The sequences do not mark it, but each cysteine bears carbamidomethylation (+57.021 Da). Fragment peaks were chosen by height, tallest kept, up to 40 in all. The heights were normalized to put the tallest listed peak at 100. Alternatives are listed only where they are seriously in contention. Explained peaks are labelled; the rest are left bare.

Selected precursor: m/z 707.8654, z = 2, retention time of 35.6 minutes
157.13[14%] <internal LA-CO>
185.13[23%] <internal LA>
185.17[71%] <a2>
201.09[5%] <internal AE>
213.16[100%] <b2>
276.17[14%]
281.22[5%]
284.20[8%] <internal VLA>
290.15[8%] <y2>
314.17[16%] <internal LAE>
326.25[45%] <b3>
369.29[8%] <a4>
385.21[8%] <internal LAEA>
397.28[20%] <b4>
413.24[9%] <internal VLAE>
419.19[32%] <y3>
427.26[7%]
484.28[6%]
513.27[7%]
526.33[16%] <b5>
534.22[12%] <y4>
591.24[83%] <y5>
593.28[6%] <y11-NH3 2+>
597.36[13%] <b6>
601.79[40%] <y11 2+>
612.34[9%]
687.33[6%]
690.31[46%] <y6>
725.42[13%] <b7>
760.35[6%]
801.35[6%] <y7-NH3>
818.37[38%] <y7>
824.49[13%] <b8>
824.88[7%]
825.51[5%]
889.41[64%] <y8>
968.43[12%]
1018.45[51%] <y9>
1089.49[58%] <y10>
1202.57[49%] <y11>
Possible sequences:
  LVLAEAQVGDERD 99%
Chemical formula: C59H99N17O23; Monoisotopic mass: 1413.7100 Da; Precursor mass error: +4.4 ppm; Explained intensity: 91%; Bond coverage: 10 of 12; Source protein: Basal cell adhesion molecule (BCAM, P50895); Location: 110-122; Taxon: Homo sapiens

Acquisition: The sample derives from Homo sapiens. Fragmented by HCD.